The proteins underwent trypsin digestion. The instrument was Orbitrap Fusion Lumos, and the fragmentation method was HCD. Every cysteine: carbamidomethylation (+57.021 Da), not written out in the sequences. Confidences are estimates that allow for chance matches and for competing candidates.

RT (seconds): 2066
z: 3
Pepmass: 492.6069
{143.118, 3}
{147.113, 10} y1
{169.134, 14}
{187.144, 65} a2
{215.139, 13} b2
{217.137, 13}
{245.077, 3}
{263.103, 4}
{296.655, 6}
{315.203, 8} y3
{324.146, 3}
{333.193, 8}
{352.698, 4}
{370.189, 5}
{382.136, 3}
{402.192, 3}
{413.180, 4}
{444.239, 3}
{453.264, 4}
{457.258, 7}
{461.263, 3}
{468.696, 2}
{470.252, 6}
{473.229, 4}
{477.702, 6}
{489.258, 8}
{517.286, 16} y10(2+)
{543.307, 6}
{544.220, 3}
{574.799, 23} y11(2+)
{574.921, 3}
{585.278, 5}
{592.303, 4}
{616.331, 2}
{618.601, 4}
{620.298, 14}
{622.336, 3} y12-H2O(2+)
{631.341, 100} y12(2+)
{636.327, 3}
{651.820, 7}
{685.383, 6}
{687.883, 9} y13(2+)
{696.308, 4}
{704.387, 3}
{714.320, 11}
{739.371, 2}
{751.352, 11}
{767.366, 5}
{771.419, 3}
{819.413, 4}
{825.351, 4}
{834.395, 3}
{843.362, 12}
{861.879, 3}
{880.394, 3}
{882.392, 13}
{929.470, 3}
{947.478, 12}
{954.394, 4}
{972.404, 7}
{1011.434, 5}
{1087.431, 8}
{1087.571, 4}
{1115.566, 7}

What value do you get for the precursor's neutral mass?
Computed: 1474.799 Da. Method: (m/z − 1.00728) × 3.

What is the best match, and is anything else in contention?
TLLDSLRSTSSPAK, probability 99%

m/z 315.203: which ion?
It is y3 at m/z 315.203: the last 3 residues (PAK), charge 1+.

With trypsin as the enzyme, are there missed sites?
Missed cleavages: 1; C-terminal to R7.

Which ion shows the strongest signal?
Ion: y12(2+). m/z: 631.341. Corresponds to the last 12 residues (LDSLRSTSSPAK), charge 2+.